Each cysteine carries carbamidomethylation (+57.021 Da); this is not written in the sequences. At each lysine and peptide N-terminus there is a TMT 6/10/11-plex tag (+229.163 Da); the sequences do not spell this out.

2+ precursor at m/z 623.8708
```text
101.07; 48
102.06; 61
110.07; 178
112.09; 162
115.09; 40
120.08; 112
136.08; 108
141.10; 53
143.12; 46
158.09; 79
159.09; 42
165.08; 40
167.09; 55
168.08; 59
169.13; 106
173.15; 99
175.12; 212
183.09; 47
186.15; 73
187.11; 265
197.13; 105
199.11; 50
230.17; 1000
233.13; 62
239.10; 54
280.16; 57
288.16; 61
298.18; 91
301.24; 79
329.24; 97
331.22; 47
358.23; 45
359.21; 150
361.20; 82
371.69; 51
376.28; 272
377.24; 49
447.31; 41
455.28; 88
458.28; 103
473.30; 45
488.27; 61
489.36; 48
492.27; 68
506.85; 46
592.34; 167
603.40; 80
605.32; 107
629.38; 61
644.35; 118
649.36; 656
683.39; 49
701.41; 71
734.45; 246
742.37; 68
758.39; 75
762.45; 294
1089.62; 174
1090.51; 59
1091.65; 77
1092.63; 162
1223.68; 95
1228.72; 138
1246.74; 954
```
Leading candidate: EVADNLK
Assignment confidence: good, 90%
Modifications: only the fixed ones | Formula: C49[13C]8H97N11[15N]2O17 | Theoretical neutral mass: 1245.7334 Da | Error: -5.1 ppm | Explained intensity: 36% | Bonds covered: 5 of 6 | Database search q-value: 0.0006 | Species: Cupriavidus necator | Measured neutral mass: 1245.727 Da
What each peak is: 102.06 -> Imm-E, 230.17 -> intact tag, 331.22 -> a1, 359.21 -> b1, 376.28 -> y1, 458.28 -> b2, 489.36 -> y2, 603.40 -> y3, 644.35 -> b4, 701.41 -> y4-NH3, 758.39 -> b5, 1246.74 -> prec

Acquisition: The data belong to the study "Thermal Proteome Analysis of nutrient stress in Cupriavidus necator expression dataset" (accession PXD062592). The sample originates from Cupriavidus necator H16. Conditions of this sample: strain: H16; material: cells. Proteolysis was carried out with trypsin. Instrument for these spectra: Q Exactive. Fragment peaks have been charge-reduced to 1+ wherever their charge could be determined.